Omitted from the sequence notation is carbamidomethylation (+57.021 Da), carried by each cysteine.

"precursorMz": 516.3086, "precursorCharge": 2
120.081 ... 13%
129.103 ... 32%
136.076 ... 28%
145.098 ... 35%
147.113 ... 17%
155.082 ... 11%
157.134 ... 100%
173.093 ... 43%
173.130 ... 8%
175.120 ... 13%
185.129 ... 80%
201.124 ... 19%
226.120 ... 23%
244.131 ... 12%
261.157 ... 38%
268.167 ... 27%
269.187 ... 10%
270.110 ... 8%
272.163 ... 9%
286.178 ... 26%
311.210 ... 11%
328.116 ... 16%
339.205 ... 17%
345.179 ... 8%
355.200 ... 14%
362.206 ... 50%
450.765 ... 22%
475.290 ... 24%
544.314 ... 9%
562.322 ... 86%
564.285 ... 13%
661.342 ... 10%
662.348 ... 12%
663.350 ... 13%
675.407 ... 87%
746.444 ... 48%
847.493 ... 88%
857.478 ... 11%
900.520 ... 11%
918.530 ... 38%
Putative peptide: LATALSLTNK
Posterior probability: 99%
PTMs: none
Elemental formula: C45H82N12O15
Calculated monoisotopic mass: 1030.6023 Da
Precursor mass error: +0.4 ppm
Share of listed intensity explained: 83%
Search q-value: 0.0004
Ion assignments: 129.103 -> y1-H2O, 145.098 -> AT-CO internal, 147.113 -> y1, 155.082 -> AT-H2O internal, 157.134 -> a2, 173.093 -> AT internal, 173.130 -> LS-CO internal, 185.129 -> b2, 201.124 -> LS internal, 244.131 -> y2-NH3, 261.157 -> y2, 268.167 -> b3-H2O, 272.163 -> ALS internal, 286.178 -> b3, 339.205 -> b4-H2O, 345.179 -> y3-NH3, 362.206 -> y3, 450.765 -> y9-H2O 2+, 475.290 -> y4, 544.314 -> y5-H2O, 562.322 -> y5, 675.407 -> y6, 746.444 -> y7, 847.493 -> y8, 900.520 -> y9-H2O, 918.530 -> y9

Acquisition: Organism(s): Zalophus californianus. Plasma diluted, reduced (DTT), alkylated (chloroacetamide), LysC/trypsin digested, C18 spin-column cleanup; nanoLC C18 65 min gradient on Orbitrap Fusion Lumos, positive mode, data-dependent HCD, high-resolution MS1 and MS2, label-free MS1 quantification. Recorded for this sample: material: plasma, undepleted. Digestion was done with trypsin. The instrument was Orbitrap Fusion Lumos.